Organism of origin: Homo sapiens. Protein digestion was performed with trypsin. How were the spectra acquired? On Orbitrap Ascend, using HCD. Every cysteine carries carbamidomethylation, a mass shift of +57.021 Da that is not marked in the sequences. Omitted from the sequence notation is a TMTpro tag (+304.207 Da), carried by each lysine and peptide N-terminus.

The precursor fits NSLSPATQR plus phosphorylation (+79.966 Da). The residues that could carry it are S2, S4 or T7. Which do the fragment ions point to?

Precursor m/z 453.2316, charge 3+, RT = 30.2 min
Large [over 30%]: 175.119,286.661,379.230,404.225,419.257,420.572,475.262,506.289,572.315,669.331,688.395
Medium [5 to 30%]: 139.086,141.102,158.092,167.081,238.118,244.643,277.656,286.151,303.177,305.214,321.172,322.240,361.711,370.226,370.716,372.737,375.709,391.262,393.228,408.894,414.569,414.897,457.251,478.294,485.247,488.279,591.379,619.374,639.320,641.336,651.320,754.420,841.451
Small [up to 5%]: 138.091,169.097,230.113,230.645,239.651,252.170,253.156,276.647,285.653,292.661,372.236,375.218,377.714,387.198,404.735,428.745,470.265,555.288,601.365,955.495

Answer: S4 (NSLS[Phospho]PATQR). The evidence from b2 at 506.289 and b3 at 619.374 fits S4 and not S2. Ion evidence (y3 at 404.225, y4 at 475.262 and y5 at 572.315) fits S4, not T7.

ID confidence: firm
Peak identities: 141.10 (PA-CO internal) | 158.09 (y1-NH3) | 169.10 (PA internal) | 175.12 (y1) | 230.11 (TQ internal) | 277.66 (y5-H2O 2+) | 286.15 (y2-NH3) | 286.66 (y5 2+) | 303.18 (y2) | 305.21 (tag ion) | 321.17 (y6-H3PO4 2+) | 377.71 (y7-H3PO4 2+) | 387.20 (y3-NH3) | 391.26 (a1) | 404.23 (y3) | 419.26 (b1) | 420.57 (precursor-H3PO4 3+) | 457.25 (y4-H2O) | 475.26 (y4) | 478.29 (a2) | 488.28 (b2-H2O) | 506.29 (b2) | 555.29 (y5-NH3) | 572.32 (y5) | 591.38 (a3) | 601.37 (b3-H2O) | 619.37 (b3) | 641.34 (y6-H3PO4) | 688.40 (b4-H3PO4) | 754.42 (y7-H3PO4) | 841.45 (y8-H3PO4)